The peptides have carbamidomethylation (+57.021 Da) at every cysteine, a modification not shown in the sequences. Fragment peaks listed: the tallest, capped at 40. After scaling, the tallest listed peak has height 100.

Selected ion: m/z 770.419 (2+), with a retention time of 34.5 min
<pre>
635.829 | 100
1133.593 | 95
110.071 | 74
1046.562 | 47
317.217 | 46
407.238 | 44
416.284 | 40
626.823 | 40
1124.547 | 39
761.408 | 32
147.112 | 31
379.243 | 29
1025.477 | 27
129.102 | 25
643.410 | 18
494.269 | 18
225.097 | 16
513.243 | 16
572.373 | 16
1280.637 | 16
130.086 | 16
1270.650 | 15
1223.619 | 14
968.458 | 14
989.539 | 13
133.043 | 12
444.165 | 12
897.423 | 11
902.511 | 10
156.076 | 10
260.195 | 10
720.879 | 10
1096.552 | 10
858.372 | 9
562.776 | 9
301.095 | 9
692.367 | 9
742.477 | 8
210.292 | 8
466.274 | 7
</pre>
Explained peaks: imm H = 110.071, a2 = 129.102, y1-NH3 = 130.086, imm C(cam) = 133.043, y1 = 147.112, internal HS = 225.097, y2 = 260.195, y3 = 317.217, a4 = 379.243, b4 = 407.238, y4 = 416.284, a5 = 466.274, b5 = 494.269, b11++ = 513.243, b12++ = 562.776, y6 = 572.373, y13-H2O++ = 626.823, y13++ = 635.829, y7 = 643.410, y14++ = 692.367, y15++ = 720.879, y8 = 742.477, p-H2O++ = 761.408, b9 = 897.423, y9 = 902.511, b10 = 968.458, y10 = 989.539, b11 = 1025.477, y11 = 1046.562, a12 = 1096.552, b12 = 1124.547, y12 = 1133.593, b13 = 1223.619, y13 = 1270.650, b14 = 1280.637
Plausible peptides:
* VGIHSGSCVAGVVGLK [99%]
Modifications: only the fixed ones; Molecular formula: C66H114N20O20S; Theoretical neutral mass: 1538.8239 Da; Cleavages seen: 15 of 15; From protein: Guanylate cyclase (LOC116296150, A0A6P8HXB2)

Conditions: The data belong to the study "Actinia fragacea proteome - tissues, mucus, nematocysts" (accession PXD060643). Sample species: Actinia fragacea. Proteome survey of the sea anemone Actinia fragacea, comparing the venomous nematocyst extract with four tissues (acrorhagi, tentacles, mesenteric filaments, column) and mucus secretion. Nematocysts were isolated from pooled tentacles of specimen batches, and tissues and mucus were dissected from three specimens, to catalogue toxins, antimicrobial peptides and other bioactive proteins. The sample: extract: SDT buffer protein extract, trypsin digest. Digestion: trypsin. Data acquired on Q Exactive HF.